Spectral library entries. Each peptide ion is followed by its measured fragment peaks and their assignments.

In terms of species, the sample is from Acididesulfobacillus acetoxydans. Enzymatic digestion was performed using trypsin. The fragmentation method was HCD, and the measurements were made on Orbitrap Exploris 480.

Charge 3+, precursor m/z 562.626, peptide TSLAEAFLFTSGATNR
101.071[100]
102.056[127] imm E
110.072[131]
115.086[88]
119.066[85]
120.081[999] imm F
129.103[178]
130.963[81]
136.077[88]
161.093[169] a2
175.120[196] y1
189.088[166] b2
201.090[111] int(AE)
284.164[116] b3-18
390.213[125] y3
461.248[177] y4
518.270[545] y5
519.280[115]
553.806[125]
554.309[132]
560.856[101]
605.305[711] y6
606.318[138]
624.339[105]
670.338[120]
706.355[741] y7
835.420[142] y8-18
853.424[343] y8
854.417[179]
Assignment confidence: almost certain, 99%

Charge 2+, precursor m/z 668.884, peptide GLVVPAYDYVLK
101.072[41]
101.157[27]
102.056[54]
104.054[61]
110.072[162]
120.082[87]
127.087[33]
129.103[396] y1-18
129.113[34]
130.087[90] y1-17
136.077[123] imm Y
141.104[94]
143.119[81] a2
147.114[156] y1
157.060[30]
159.093[44]
169.099[98]
171.113[243] b2
171.127[21]
171.151[94]
173.130[31]
174.089[69]
175.120[66]
183.151[34]
185.167[135]
187.110[32]
197.131[43]
200.141[66]
201.088[31]
202.084[62]
209.105[97]
211.147[28]
213.160[38]
218.149[31]
225.160[150]
260.200[65] y2
266.128[29]
270.183[849] b3
270.218[39]
282.185[29]
297.198[54]
324.237[32]
332.165[56] int(PAY)
341.261[41] y3-18
351.208[66]
352.206[29]
355.181[56]
359.270[33] y3
369.254[69] b4
424.204[95]
442.213[118]
447.195[117] int(PAYD)
481.315[57]
484.760[306] y8^2
514.342[35]
522.336[87] y4
527.307[42]
533.790[54]
537.285[142]
555.294[78]
582.264[70]
610.252[173]
611.843[47]
631.354[32] y11-18^2
645.717[48]
650.375[33]
657.704[39]
663.364[60]
681.326[70]
709.324[184] int(PAYDYV)
710.338[38]
732.424[58]
743.384[37]
768.434[34]
799.413[35]
800.434[102] y6
808.454[65]
816.480[107]
821.904[43]
822.413[105]
824.447[45]
834.445[77]
871.478[85] y7
896.507[35]
899.535[76]
903.008[34]
921.541[49]
946.013[37]
968.514[999] y8
1067.591[100] y9
1108.568[35]
1121.617[47]
1123.597[62]
1222.677[76]
Assignment confidence: almost certain, 99%

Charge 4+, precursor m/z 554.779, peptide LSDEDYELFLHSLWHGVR
102.056[62] imm E
110.073[43] imm H
120.081[60] imm F
136.077[49] imm Y
157.135[138]
173.130[57] a2
175.072[32]
175.120[49] y1
183.151[103]
185.129[371]
203.068[54]
211.146[84]
217.085[40]
221.497[25]
235.284[25]
237.161[33]
245.078[32]
253.193[63]
298.215[104]
357.266[31]
360.105[32] int(DED)
373.257[43]
406.257[656]
427.737[29] y7^2
462.802[133]
468.274[40] y4
487.260[42] y8-18^2
488.287[62]
496.268[109] y8^2
551.050[26]
601.369[218]
602.360[48]
626.342[66] y10^2
654.351[37] y5
682.889[42] y11^2
683.390[46] y11^2 isotope
714.456[110]
738.406[46] y12-18^2
747.410[57] y12^2
747.913[67] y12^2 isotope
811.508[999]
828.941[51] y13^2
854.471[83] y7
855.460[34]
886.452[73] y14^2
924.595[111]
991.531[60] y8
1602.950[32]
1705.386[38]
Assignment confidence: almost certain, 99%